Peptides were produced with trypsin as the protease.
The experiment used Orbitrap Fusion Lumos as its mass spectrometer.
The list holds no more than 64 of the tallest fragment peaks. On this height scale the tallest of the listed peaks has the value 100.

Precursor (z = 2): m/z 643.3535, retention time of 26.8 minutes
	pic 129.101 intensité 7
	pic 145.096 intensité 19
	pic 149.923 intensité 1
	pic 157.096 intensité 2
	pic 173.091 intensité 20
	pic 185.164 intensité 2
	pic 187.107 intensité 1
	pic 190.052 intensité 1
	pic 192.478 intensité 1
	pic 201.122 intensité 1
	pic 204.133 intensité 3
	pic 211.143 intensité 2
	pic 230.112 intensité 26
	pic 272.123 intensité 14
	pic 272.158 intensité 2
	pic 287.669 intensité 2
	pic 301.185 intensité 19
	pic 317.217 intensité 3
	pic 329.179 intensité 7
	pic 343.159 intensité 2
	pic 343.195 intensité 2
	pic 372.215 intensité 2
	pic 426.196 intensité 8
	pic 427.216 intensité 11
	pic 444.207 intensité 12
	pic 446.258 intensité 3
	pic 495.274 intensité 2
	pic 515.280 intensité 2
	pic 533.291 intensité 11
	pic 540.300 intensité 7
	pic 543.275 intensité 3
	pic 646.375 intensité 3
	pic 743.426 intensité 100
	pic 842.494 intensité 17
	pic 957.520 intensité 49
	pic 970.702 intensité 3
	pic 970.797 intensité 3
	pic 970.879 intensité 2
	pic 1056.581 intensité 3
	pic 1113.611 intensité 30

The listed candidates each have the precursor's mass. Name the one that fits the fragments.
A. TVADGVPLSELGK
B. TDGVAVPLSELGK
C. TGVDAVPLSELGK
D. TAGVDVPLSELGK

Option: D; peptide: TAGVDVPLSELGK.

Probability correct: 0.99
Explained peaks: {"y1-18": 129.101, "a2": 145.096, "int. GV": 157.096, "b2": 173.091, "y2-17": 187.107, "int. LS": 201.122, "y2": 204.133, "int. PL": 211.143, "b3": 230.112, "int. GVD": 272.123, "a4": 301.185, "y3": 317.217, "b4": 329.179, "int. AGVD": 343.159, "y7(2+)": 372.215, "b5-18": 426.196, "int. PLSE": 427.216, "b5": 444.207, "y4": 446.258, "y5-18": 515.280, "y5": 533.291, "int. PLSEL": 540.300, "b6": 543.275, "y6": 646.375, "y7": 743.426, "y8": 842.494, "y9": 957.520, "y10": 1056.581, "y11": 1113.611}